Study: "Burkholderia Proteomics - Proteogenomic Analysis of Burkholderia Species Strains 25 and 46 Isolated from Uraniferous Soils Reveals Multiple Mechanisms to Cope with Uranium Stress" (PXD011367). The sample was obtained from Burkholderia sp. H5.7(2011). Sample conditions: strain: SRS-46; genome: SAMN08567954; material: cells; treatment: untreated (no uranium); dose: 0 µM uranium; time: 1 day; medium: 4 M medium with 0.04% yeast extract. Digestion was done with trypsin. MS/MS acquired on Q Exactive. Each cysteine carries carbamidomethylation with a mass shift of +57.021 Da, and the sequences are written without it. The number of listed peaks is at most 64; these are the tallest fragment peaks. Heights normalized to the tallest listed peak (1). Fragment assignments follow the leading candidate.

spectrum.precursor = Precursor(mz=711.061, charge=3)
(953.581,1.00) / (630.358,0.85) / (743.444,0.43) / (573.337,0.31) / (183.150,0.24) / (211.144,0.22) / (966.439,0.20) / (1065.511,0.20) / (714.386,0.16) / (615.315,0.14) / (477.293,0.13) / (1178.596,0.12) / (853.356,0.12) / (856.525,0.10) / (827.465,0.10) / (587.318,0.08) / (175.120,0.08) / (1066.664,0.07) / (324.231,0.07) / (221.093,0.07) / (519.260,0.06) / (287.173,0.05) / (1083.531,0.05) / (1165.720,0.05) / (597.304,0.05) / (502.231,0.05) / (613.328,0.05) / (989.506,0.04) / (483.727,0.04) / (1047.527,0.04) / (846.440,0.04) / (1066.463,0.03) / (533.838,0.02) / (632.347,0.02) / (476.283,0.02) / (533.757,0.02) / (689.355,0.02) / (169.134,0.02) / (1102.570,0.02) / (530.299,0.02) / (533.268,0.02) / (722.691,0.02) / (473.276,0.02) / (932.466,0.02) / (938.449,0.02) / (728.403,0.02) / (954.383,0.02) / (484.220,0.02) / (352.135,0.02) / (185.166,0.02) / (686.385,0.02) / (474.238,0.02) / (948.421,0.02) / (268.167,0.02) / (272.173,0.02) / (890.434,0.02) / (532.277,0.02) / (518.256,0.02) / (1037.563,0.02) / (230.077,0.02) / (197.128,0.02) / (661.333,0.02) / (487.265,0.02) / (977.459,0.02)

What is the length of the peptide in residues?
A total of 20 residues.

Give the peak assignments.
ion	m/z
y1	175.120
y4	476.283
y5	573.337
y5++	287.173
y6	630.358
y7	743.444
y8	856.525
y9	953.581
y9++	477.293
y10	1066.664
y10++	533.838
y11	1165.720
b2	221.093
b3	352.135
b8	853.356
b9	966.439
b10	1065.511
b11	1178.596
y6-NH3	613.328
b9-H2O	948.421
a9	938.449
internal LP-CO	183.150
internal LP	211.144
internal LGP	268.167
internal LPL	324.231
internal PYLV	473.276
internal PSGPY	502.231
internal PSGPYL	615.315

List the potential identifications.
YGMPSGPYLVLPLLGPSTLR, probability 99%

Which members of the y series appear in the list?
y1, y4, y5, y6, y7, y8, y9, y10 and y11.